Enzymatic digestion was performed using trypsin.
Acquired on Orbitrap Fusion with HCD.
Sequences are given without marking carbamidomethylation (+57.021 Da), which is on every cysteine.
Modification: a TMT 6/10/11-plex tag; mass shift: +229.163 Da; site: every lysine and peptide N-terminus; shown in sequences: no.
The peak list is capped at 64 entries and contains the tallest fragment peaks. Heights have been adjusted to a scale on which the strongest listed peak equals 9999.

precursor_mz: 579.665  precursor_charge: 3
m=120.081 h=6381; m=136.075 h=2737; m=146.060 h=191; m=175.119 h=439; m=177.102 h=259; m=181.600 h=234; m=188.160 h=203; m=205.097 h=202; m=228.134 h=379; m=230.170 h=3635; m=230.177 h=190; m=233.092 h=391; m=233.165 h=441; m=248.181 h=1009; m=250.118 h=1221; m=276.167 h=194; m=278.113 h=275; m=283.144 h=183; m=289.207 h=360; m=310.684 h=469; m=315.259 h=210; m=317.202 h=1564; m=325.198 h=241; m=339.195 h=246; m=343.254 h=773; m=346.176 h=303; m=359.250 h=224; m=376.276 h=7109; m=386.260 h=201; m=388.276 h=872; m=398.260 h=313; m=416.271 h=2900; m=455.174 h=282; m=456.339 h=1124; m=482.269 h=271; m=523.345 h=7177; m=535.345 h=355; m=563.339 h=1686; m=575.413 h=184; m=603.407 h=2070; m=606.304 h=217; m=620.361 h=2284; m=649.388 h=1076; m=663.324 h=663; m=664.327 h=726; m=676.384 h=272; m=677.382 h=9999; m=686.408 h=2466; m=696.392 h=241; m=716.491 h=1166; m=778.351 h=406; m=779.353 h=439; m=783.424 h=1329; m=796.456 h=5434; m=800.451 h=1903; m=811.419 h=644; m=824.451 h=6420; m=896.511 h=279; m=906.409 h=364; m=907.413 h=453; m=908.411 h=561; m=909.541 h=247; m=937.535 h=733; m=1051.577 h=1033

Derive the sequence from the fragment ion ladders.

A neutral mass of 1735.973 Da follows from the precursor at m/z 579.665 with charge 3+.

Series: y; read from: C-terminus; start: water plus a proton (19.018):
y1 376.276: +357.258 = K(+229.16)
y2 523.345: +147.069 = F
y3 686.408: +163.063 = Y
y4 800.451: +114.043 = N
From the last y ion to the whole peptide (MH+): 936.53 = unidentified residues

The b-ion series, read from the N-terminus, with a start of 1.007 (one proton):
b1 317.202: +316.195 = S with the terminal +229.16
b2 416.271: +99.069 = V
b3 563.339: +147.068 = F
b4 620.361: +57.022 = G
b5 677.382: +57.021 = G
b6 824.451: +147.069 = F
b7 937.535: +113.084 = L/I
b8 1051.577: +114.042 = N
Beyond the last b ion, up to the whole peptide (MH+, less water): 667.39 = unidentified residues

SVFGGFINYFK, calculated mass 1735.970 Da, is the peptide that was matched. The ladders do not distinguish L from I.

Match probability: 0.99
Peak annotations: 376.276 = y1, 523.345 = y2, 686.408 = y3, 800.451 = y4, 317.202 = b1, 416.271 = b2, 563.339 = b3, 620.361 = b4, 677.382 = b5, 824.451 = b6, 937.535 = b7, 1051.577 = b8, 359.250 = y1-NH3, 783.424 = y4-NH3, 896.511 = y5-NH3, 398.260 = b2-H2O, 289.207 = a1, 388.276 = a2, 535.345 = a3, 649.388 = a5, 796.456 = a6, 909.541 = a7, 177.102 = internal-FG-CO, 205.097 = internal-FG, 228.134 = internal-IN, 250.118 = internal-NY-CO, 278.113 = internal-NY, 120.081 = immonium F, 136.075 = immonium Y, 230.170 = intact tag
Apparently also in the isolation window: LLFLLGADGGCITR/3 at m/z 579.00, with 175.119 = y1, 276.167 = y2, 456.339 = b2, 603.407 = b3, 606.304 = y5, 663.324 = y6, 716.491 = b4, 778.351 = y7, 906.409 = y9